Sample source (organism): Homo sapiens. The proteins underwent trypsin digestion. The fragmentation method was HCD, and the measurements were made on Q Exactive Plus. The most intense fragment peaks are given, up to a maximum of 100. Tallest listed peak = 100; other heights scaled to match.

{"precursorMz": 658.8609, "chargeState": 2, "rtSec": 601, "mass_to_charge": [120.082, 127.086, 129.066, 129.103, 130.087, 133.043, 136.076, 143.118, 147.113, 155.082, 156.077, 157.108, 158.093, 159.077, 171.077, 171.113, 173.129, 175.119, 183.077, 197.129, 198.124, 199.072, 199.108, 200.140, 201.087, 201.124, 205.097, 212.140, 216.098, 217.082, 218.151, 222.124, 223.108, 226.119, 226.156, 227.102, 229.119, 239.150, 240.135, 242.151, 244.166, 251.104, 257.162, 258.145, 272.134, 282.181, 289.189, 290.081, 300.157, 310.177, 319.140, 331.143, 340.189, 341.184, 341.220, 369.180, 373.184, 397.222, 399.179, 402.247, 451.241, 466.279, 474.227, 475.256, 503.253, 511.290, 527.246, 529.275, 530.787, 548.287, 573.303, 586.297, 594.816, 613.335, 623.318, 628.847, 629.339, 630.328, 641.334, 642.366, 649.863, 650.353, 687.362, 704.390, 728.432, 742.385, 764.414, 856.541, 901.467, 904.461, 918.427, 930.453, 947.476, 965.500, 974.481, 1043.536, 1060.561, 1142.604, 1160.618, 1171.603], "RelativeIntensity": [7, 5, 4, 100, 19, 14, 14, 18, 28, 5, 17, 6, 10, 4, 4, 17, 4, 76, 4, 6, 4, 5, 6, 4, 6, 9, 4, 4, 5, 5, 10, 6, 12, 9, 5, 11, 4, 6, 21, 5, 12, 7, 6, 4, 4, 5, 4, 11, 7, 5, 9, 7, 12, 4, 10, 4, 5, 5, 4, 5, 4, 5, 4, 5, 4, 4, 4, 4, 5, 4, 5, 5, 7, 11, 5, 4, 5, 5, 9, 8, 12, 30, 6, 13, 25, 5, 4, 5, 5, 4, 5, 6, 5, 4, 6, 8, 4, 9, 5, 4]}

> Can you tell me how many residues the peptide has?
It contains 10 residues.

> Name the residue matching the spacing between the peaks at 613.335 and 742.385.
A gap of 129.050 fits glutamate (E), residue mass 129.043.

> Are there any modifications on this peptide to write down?
No, none.

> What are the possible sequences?
KQLQDEMLRR
Confidence: confident, 99%
Could also be: none

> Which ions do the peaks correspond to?
175.119 = y1, 704.390 = y5, 947.476 = y7, 1060.561 = y8, 530.787 = y8++, 594.816 = y9++, 257.162 = b2, 613.335 = b5, 742.385 = b6, 1142.604 = b9, 157.108 = y1-H2O, 158.093 = y1-NH3, 687.362 = y5-NH3, 930.453 = y7-NH3, 1043.536 = y8-NH3, 1171.603 = y9-NH3, 586.297 = y9-NH3++, 239.150 = b2-H2O, 240.135 = b2-NH3, 649.863 = p-H2O++, 650.353 = p-NH3++

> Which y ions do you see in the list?
y1, y5, y7, y8 and y9.

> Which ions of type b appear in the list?
b2, b5, b6 and b9.